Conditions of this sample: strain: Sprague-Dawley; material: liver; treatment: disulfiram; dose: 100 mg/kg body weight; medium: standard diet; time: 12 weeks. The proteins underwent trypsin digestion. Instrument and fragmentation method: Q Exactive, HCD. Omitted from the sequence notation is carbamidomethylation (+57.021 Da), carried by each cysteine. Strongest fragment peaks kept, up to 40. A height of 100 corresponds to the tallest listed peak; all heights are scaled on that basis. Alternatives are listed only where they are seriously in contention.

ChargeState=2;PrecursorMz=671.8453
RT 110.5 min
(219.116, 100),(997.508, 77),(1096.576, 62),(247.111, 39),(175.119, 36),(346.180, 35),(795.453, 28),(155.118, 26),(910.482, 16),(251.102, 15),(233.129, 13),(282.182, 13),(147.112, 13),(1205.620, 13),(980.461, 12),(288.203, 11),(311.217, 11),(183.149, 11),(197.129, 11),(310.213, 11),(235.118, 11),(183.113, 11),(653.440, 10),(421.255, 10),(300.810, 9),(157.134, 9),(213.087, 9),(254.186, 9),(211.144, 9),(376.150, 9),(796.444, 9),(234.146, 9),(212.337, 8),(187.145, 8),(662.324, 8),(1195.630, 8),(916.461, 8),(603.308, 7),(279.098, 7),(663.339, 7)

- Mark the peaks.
  219.12 is a(2), 997.51 is y(8), 1096.58 is y(9), 247.11 is b(2), 175.12 is y(1), 346.18 is b(3), 795.45 is y(6), 910.48 is y(7), 282.18 is b(3)-CH4SO, 183.11 is b(2)-CH4SO, 421.26 is y(3), 663.34 is precursor-NH3²⁺

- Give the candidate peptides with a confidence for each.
  M[Oxidation]VVSDFQVFVR [99%]

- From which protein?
  Monoglyceride lipase (Mgll, Q8R431), residues 88 to 98.